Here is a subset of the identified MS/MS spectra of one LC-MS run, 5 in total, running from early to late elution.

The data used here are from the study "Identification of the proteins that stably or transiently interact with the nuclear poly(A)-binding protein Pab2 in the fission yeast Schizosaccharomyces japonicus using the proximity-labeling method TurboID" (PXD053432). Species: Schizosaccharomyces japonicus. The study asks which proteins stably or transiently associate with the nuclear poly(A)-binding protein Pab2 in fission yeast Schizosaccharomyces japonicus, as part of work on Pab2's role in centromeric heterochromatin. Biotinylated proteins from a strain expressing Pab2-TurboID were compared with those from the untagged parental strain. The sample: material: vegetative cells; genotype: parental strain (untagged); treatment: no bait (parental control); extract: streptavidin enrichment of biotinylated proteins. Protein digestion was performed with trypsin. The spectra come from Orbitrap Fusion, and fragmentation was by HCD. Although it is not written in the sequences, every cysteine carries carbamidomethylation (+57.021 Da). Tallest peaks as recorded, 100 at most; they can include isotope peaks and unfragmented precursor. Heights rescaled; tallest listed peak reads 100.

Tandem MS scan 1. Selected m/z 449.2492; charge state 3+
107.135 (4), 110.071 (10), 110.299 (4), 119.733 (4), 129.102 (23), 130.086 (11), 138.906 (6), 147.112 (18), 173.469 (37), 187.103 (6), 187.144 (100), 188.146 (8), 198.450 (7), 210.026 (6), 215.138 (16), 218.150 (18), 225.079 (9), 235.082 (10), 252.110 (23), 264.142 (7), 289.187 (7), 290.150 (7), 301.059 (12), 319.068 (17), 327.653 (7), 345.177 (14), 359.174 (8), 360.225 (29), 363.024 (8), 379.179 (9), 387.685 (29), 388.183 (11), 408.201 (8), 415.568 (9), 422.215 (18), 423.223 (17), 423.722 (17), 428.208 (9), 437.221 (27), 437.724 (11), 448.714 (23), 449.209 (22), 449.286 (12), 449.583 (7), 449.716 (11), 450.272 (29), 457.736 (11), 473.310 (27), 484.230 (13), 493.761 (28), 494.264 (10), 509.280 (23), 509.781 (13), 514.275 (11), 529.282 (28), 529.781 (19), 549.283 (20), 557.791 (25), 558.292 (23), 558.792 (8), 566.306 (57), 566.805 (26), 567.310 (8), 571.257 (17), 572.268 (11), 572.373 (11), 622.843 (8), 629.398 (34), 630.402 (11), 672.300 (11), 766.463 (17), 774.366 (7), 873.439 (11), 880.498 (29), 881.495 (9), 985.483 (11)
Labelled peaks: 147.11 (y1 +K), 218.15 (y2 +A), 289.19 (y3 +A), 360.23 (y4 +A), 473.31 (y5 +I), 572.37 (y6 +V), 629.40 (y7 +G), 766.46 (y8 +H), 880.50 (y9 +N), 509.28 (y10^2+ +H), 566.31 (y11^2+ +N), 622.84 (y12^2+ +L), 415.57 (y12^3+), 215.14 (b2 +TL), 359.17 (b6^2+), 774.37 (b7 +G), 387.69 (b7^2+), 873.44 (b8 +V), 437.22 (b8^2+), 493.76 (b9^2+ +I), 529.28 (b10^2+ +A), 129.10 (y1-H2O), 130.09 (y1-NH3), 557.79 (y11-NH3^2+), 379.18 (b7-NH3^2+), 428.21 (b8-H2O^2+), 187.14 (a2), 252.11 (int. NH), 408.20 (int. NHGV), 110.07 (imm. H), 188.15 (a2 M+1), 388.18 (b7^2+ M+1), 437.72 (b8^2+ M+1), 494.26 (b9^2+ M+1), 509.78 (y10^2+ M+1), 529.78 (b10^2+ M+1), 558.29 (y11-NH3^2+ M+1), 558.79 (y11-NH3^2+ M+2), 566.81 (y11^2+ M+1), 567.31 (y11^2+ M+2), 630.40 (y7 M+1), 881.50 (y9 M+1)
Candidate sequences:
1. TLNHNHGVIAAAK 99%
Monoisotopic mass: 1344.7262 Da; Error: -0.3 ppm; Precursor neutral mass: 1344.726 Da

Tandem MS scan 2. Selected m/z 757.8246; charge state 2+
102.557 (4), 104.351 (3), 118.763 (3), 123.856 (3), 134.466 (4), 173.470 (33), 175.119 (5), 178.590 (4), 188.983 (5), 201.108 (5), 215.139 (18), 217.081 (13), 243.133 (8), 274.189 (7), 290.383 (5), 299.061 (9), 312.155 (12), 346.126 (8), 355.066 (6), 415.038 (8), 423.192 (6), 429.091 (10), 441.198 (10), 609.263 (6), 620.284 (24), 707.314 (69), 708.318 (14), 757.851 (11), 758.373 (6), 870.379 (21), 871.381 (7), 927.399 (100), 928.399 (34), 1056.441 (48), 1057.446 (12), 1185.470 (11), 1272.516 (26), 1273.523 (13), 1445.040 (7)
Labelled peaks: 175.12 (y1 +R), 274.19 (y2 +V), 620.28 (y5 +GCE), 707.31 (y6 +S), 870.38 (y7 +Y), 927.40 (y8 +G), 1056.44 (y9 +E), 1185.47 (y10 +E), 1272.52 (y11 +S), 243.13 (b2 +EL), 312.16 (b3-H2O), 441.20 (b4-H2O), 215.14 (a2), 217.08 (int. SE), 346.13 (int. SEE), 708.32 (y6 M+1), 871.38 (y7 M+1), 928.40 (y8 M+1), 1057.45 (y9 M+1), 1273.52 (y11 M+1)
Candidate sequences:
1. ELSEEGYSGCEVR 99%
Monoisotopic mass: 1513.6355 Da; Error: -0.6 ppm; Precursor neutral mass: 1513.635 Da

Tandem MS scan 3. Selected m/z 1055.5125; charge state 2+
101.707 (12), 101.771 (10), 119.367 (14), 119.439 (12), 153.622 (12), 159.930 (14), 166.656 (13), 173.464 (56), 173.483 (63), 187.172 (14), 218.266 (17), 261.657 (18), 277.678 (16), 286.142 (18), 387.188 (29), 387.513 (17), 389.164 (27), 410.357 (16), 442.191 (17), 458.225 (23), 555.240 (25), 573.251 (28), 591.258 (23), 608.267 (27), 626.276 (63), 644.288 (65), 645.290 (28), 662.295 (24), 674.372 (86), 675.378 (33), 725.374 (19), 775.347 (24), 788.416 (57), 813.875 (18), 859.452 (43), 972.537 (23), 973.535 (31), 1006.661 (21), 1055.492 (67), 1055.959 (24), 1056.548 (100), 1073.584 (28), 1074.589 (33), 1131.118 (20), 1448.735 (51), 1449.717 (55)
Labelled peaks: 674.37 (y6), 788.42 (y7 +N), 859.45 (y8 +A), 972.54 (y9 +L), 1073.58 (y10 +T), 1448.74 (y13 +PDY), 591.26 (b6), 662.30 (b7 +A), 286.14 (b3-H2O), 387.19 (b4-H2O), 458.23 (b5-H2O), 573.25 (b6-H2O), 644.29 (b7-H2O), 389.16 (int. TTAD), 645.29 (b7-H2O M+1), 675.38 (y6 M+1), 1074.59 (y10 M+1)
Candidate sequences:
1. TTTTADAPDYTLANPDTLTK 90%
Monoisotopic mass: 2109.0114 Da; Error: -0.4 ppm; Precursor neutral mass: 2109.010 Da

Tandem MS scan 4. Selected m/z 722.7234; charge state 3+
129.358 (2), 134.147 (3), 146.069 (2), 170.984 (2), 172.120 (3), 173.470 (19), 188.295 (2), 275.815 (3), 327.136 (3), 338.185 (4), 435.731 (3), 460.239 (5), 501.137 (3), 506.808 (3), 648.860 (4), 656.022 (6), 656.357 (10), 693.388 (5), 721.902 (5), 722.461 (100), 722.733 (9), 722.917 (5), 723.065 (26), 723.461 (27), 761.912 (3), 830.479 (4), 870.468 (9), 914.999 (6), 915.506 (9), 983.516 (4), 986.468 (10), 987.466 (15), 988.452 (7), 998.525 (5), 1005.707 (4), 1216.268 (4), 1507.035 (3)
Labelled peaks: 460.24 (y4), 870.47 (y8), 435.73 (y8^2+), 998.53 (y10 +GA), 915.00 (y17^2+), 983.52 (y18^2+ +H), 656.02 (y18^3+), 338.19 (b3 +SLH), 693.39 (b6 +LEL), 648.86 (b12^2+), 761.91 (b14^2+ +PE), 656.36 (y18^3+ M+1), 915.51 (y17^2+ M+1)
Candidate sequences:
1. SLHLELHPIQGAPELAPESK 90%
Monoisotopic mass: 2165.1481 Da; Error: +0.1 ppm; Precursor neutral mass: 2165.148 Da

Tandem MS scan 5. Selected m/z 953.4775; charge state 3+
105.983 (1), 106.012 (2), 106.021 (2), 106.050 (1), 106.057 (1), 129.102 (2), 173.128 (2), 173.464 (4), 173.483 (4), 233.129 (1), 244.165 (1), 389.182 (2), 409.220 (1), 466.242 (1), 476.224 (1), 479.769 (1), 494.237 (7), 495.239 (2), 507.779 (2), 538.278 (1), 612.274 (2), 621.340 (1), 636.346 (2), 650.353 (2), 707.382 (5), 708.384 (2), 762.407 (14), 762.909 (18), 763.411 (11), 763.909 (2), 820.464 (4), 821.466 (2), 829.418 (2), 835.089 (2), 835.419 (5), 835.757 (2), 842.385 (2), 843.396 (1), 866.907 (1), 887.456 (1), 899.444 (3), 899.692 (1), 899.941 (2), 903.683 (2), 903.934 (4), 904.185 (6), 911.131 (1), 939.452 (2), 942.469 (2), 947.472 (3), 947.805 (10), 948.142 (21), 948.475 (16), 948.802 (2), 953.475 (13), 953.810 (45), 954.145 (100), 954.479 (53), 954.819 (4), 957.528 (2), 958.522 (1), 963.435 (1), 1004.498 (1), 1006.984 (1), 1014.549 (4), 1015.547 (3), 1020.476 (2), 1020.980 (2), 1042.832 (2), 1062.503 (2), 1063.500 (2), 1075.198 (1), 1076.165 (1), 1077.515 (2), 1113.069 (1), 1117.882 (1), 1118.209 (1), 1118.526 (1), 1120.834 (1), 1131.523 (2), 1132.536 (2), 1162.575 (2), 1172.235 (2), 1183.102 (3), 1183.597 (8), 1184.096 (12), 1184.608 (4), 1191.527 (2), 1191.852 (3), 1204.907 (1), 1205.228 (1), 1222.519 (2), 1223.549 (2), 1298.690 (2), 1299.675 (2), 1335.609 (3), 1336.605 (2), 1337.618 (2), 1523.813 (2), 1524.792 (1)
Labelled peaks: 409.22 (y3 +YAR), 636.35 (y5 +VQ), 707.38 (y6 +A), 820.46 (y7 +L), 957.53 (y8 +H), 1014.55 (y9 +G), 507.78 (y9^2+), 621.34 (y12^2+ +GGL), 1298.69 (y13 +G), 1523.81 (y16 +PGA), 762.41 (y16^2+), 1183.10 (y23^2+), 494.24 (b5), 389.18 (b8^2+ +PGE), 963.44 (b9 +W), 1062.50 (b10 +V), 1222.52 (b11 +C), 1335.61 (b12 +I), 476.22 (b5-H2O), 466.24 (a5), 947.47 (parent-H2O^3+), 947.81 (parent-NH3^3+), 953.48 (parent^3+), 495.24 (b5 M+1), 708.38 (y6 M+1), 762.91 (y16^2+ M+1), 763.41 (y16^2+ M+2), 763.91 (y16^2+ M+3), 821.47 (y7 M+1), 948.14 (parent-NH3^3+ M+1), 948.48 (parent-NH3^3+ M+2), 948.80 (parent-NH3^3+ M+3), 1015.55 (y9 M+1), 1063.50 (b10 M+1), 1336.61 (b12 M+1), 1337.62 (b12 M+2)
Candidate sequences:
1. EAGVHPGEWVCIPGAGGGLGHLAVQYAR 99%
Monoisotopic mass: 2857.4082 Da; Error: +0.9 ppm; Precursor neutral mass: 2857.411 Da